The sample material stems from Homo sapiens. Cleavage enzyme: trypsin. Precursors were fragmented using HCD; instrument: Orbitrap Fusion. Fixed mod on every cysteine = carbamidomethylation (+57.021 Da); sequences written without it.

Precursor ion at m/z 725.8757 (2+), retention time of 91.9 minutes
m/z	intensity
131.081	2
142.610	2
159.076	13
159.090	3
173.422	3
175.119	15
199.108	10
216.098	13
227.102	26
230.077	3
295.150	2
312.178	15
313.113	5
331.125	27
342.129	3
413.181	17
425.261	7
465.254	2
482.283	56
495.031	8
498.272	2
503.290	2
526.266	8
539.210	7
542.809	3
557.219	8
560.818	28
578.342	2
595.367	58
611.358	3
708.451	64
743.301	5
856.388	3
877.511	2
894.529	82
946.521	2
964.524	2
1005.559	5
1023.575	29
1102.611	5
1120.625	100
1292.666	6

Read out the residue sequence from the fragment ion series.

The precursor sits at m/z 725.8757 with charge 2+, so the neutral mass is 1449.737 Da.

y series read C-terminus first; origin at water plus a proton (19.018):
y1 175.119: +156.101 = R
y2 312.178: +137.059 = H
y3 425.261: +113.083 = L/I
y4 482.283: +57.022 = G
y5 595.367: +113.084 = L/I
y6 708.451: +113.084 = L/I
y7 894.529: +186.078 = W
y8 1023.575: +129.046 = E
y9 1120.625: +97.050 = P
y11 1292.666: +172.041 = a gap that fits D + G (order open)
Beyond the last y ion, up to the whole peptide (MH+): 158.08 = a gap that fits A + S, or G + T (order open)

The b-ion series, read from the N-terminus, with a start of 1.007 (one proton):
b2 159.076: +158.069 = a gap that fits A + S, or G + T (order open)
b3 216.098: +57.022 = G
b4 331.125: +115.027 = D
b6 557.219: +226.094 = a gap that fits E + P (order open)
b7 743.301: +186.082 = W
b8 856.388: +113.087 = L/I

Combined: [gap 158.069]GDPEWLLGLHR. These steps give only the mass of each gap. I and L are not distinguished.

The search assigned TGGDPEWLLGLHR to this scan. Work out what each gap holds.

Gap 158.069 -> TG (158.069)
Whole peptide: calculated 1449.736 Da, measured 1449.737.

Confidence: 99%
Matched peaks: 175.119 is y1+, 312.178 is y2+, 425.261 is y3+, 482.283 is y4+, 595.367 is y5+, 708.451 is y6+, 894.529 is y7+, 1023.575 is y8+, 1120.625 is y9+, 560.818 is y9++, 1292.666 is y11+, 159.076 is b2+, 216.098 is b3+, 331.125 is b4+, 557.219 is b6+, 743.301 is b7+, 856.388 is b8+, 295.150 is y2-NH3+, 465.254 is y4-NH3+, 578.342 is y5-NH3+, 877.511 is y7-NH3+, 1005.559 is y8-H2O+, 503.290 is y8-H2O++, 1102.611 is y9-H2O+, 313.113 is b4-H2O+, 539.210 is b6-H2O+, 131.081 is a2+, 199.108 is internal PE-CO, 227.102 is internal PE, 230.077 is internal GGD, 342.129 is internal DPE, 413.181 is internal PEW, 526.266 is internal PEWL, 159.090 is W immonium